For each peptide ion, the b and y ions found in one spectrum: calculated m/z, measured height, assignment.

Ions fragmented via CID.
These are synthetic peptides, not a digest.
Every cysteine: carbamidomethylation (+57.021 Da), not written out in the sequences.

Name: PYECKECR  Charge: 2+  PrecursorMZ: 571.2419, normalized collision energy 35
175.119 <7> y1
261.123 <22> b2
335.150 <42> y2
376.663 <6> y5++
390.166 <22> b3
441.184 <8> y6++
464.192 <28> y3
484.186 <8> b7++
522.716 <54> y7++
550.197 <100> b4
592.287 <18> y4
678.292 <20> b5
752.318 <40> y5
807.334 <26> b6
881.360 <61> y6
967.365 <4> b7
1044.424 <9> y7

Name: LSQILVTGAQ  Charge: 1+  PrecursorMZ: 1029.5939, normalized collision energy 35
329.182 <2> b3
376.183 <3> y4
442.266 <5> b4
475.251 <7> y5
555.350 <12> b5
588.335 <6> y6
654.419 <33> b6
701.419 <3> y7
755.466 <21> b7
812.488 <16> b8
829.478 <2> y8
883.525 <100> b9

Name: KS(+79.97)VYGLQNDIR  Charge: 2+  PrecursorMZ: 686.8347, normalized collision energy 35
288.203 <100> y2
296.101 <7> b2
395.169 <1> b3
403.230 <2> y3
408.222 <2> y7++
428.702 <1> b7++
485.723 <2> b8++
489.754 <2> y8++
517.273 <10> y4
539.288 <1> y9++
558.232 <5> b4
599.779 <3> b10++
615.254 <3> b5
622.787 <6> y10++
645.331 <17> y5
728.338 <5> b6
758.416 <9> y6
815.437 <20> y7
856.396 <4> b7
970.439 <3> b8
978.500 <17> y8
1077.569 <20> y9
1085.466 <50> b9
1198.550 <4> b10
1244.567 <9> y10

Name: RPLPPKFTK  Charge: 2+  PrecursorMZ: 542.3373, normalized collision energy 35
248.160 <33> y2
254.161 <33> b2
310.692 <11> y5++
367.245 <56> b3
395.229 <56> y3
418.761 <44> b7++
464.298 <33> b4
469.285 <67> b8++
523.324 <67> y4
561.351 <33> b5
620.377 <22> y5
689.446 <100> b6
717.429 <33> y6
830.513 <11> y7
836.514 <100> b7
927.566 <44> y8
937.562 <56> b8

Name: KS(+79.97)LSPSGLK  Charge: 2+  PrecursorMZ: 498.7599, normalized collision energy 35
147.113 <11> y1
260.197 <6> y2
294.671 <3> y6++
296.101 <18> b2
297.138 <3> b5++
317.218 <11> y3
369.165 <2> b7++
404.250 <76> y4
409.185 <3> b3
434.712 <12> y8++
501.303 <4> y5
588.335 <53> y6
680.302 <2> b6
701.419 <100> y7
737.323 <5> b7
850.407 <32> b8
868.418 <85> y8

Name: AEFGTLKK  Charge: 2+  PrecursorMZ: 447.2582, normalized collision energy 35
147.113 <5> y1
201.087 <39> b2
275.208 <2> y2
347.218 <50> y6++
348.155 <16> b3
374.205 <1> b7++
388.292 <5> y3
405.177 <1> b4
411.740 <11> y7++
489.340 <7> y4
506.225 <2> b5
546.361 <32> y5
619.309 <7> b6
693.429 <100> y6
747.404 <3> b7
822.472 <1> y7

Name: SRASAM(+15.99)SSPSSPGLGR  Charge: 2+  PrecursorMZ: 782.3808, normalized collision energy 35
232.140 <3> y2
244.140 <6> b2
315.178 <8> b3
402.246 <11> y4
446.203 <3> b9++
472.743 <3> y10++
473.247 <8> b5
499.299 <75> y5
546.261 <6> y11++
581.780 <8> y12++
586.331 <31> y6
610.272 <11> b13++
620.282 <14> b6
625.296 <11> y13++
660.814 <11> y14++
666.814 <6> b14++
673.363 <22> y7
695.325 <11> b15++
707.314 <22> b7
738.865 <19> y15++
770.416 <100> y8
794.346 <22> b8
857.448 <50> y9
891.399 <3> b9
944.480 <56> y10
978.431 <14> b10
1065.463 <67> b11
1091.515 <22> y11
1162.516 <17> b12
1219.537 <8> b13
1249.584 <19> y13
1320.621 <33> y14
1332.621 <8> b14
1389.643 <28> b15

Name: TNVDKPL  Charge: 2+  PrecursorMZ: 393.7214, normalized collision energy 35
216.098 <69> b2
229.155 <13> y2
286.176 <2> y5++
315.166 <23> b3
328.174 <2> b6++
343.198 <5> y6++
357.250 <11> y3
430.193 <3> b4
472.277 <57> y4
558.288 <3> b5
571.345 <100> y5
685.388 <3> y6

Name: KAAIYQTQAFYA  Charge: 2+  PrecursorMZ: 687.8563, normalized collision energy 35
253.118 <26> y2
384.261 <23> b4
400.187 <6> y3
471.224 <4> y4
488.267 <1> b9++
547.324 <26> b5
561.801 <22> b10++
599.282 <5> y5
643.332 <100> b11++
675.382 <9> b6
700.330 <4> y6
776.430 <7> b7
828.389 <5> y7
904.489 <11> b8
975.526 <20> b9
991.452 <15> y8
1104.536 <3> y9
1122.594 <77> b10

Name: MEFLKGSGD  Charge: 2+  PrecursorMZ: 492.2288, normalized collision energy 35
191.066 <3> y2
261.090 <45> b2
335.120 <5> y4
362.187 <3> y7++
408.159 <15> b3
425.710 <2> b8++
426.709 <2> y8++
463.215 <16> y5
521.243 <6> b4
576.299 <20> y6
649.338 <2> b5
723.367 <100> y7
793.391 <3> b7
850.413 <2> b8
852.410 <16> y8

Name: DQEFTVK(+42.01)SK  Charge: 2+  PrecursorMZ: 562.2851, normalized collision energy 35
234.145 <14> y2
244.093 <41> b2
373.135 <34> b3
404.250 <35> y3
503.319 <25> y4
504.772 <7> y8++
520.204 <24> b4
604.366 <56> y5
621.251 <11> b5
720.320 <9> b6
751.435 <70> y6
880.477 <100> y7
890.425 <16> b7
977.457 <7> b8

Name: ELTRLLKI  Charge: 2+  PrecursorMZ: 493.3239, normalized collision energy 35
243.134 <23> b2
243.686 <6> y4++
260.197 <30> y2
363.729 <11> b6++
372.261 <15> y6++
373.281 <4> y3
427.777 <100> b7++
428.803 <43> y7++
486.365 <4> y4
500.283 <4> b4
613.367 <30> b5
642.466 <2> y5
726.451 <87> b6
743.514 <19> y6
854.546 <30> b7
856.598 <2> y7